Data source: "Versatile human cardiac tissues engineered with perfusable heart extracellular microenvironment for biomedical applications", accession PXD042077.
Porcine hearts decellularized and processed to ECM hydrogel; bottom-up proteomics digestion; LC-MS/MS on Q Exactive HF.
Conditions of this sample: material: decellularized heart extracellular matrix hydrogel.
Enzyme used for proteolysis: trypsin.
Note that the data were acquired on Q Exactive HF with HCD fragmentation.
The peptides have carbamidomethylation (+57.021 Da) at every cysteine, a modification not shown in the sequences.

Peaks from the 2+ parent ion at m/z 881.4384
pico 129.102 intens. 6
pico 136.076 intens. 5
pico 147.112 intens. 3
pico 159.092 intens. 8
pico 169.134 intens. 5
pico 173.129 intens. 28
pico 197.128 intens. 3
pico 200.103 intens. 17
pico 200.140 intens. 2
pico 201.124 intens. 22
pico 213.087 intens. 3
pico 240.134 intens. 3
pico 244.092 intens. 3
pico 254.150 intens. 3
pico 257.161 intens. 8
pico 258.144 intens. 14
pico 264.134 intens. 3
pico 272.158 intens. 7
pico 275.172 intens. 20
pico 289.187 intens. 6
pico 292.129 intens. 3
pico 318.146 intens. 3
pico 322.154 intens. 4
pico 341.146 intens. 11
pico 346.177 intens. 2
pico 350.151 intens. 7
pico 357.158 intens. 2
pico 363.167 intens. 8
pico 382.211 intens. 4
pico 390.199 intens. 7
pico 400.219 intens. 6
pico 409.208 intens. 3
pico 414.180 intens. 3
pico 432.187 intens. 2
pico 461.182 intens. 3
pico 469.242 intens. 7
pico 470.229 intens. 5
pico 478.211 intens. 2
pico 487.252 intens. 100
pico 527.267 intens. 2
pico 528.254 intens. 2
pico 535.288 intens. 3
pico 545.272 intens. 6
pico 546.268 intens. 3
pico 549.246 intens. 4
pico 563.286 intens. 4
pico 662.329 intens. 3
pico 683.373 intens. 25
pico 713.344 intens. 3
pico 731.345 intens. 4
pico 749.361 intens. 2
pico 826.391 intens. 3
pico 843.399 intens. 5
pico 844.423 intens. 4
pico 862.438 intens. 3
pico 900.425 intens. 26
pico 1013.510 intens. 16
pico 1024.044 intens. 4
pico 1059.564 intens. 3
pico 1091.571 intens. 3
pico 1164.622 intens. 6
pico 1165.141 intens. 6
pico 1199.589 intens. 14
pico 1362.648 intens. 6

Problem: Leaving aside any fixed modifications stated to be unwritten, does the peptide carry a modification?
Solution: The answer is no.

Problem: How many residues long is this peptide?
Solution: Peptide length = 15 residues.

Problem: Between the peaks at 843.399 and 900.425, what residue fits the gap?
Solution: Observed 57.026, residue mass 57.021, matched to glycine (G).

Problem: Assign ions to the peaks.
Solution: [(129.102, "y1-H2O"), (136.076, "immonium Y"), (147.112, "y1"), (159.092, "immonium W"), (169.134, "int PV-CO"), (173.129, "a2"), (197.128, "int PV"), (200.103, "int AQ"), (201.124, "b2"), (213.087, "int PD"), (244.092, "int DQ"), (254.150, "b3-H2O"), (257.161, "y2-H2O"), (258.144, "y2-NH3"), (264.134, "int QY-CO"), (272.158, "b3"), (275.172, "y2"), (292.129, "int QY"), (322.154, "int YW-CO"), (341.146, "int PDQ"), (350.151, "int YW"), (357.158, "int CPV"), (363.167, "int AQY"), (382.211, "b4-H2O"), (390.199, "y3"), (400.219, "b4"), (409.208, "int PVPD"), (414.180, "int GCPV"), (469.242, "y4-H2O"), (470.229, "y4-NH3"), (478.211, "int QYW"), (487.252, "y4"), (535.288, "a5"), (545.272, "b5-H2O"), (549.246, "int AQYW"), (563.286, "b5"), (683.373, "y6"), (731.345, "b6-H2O"), (749.361, "b6"), (843.399, "y7"), (900.425, "y8"), (1013.510, "y9"), (1199.589, "y10"), (1362.648, "y11")]

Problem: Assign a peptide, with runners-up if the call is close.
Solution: SIAQYWLGCPVPDQK - 0.99

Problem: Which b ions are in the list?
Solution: b2, b3, b4, b5 and b6.

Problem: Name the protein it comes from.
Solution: Vitronectin (VTN, P48819), residues 445 to 459; it is shared, with other genes numbering 21.

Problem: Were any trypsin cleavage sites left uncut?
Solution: There are none.

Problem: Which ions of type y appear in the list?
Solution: y1, y2, y3, y4, y6, y7, y8, y9, y10 and y11.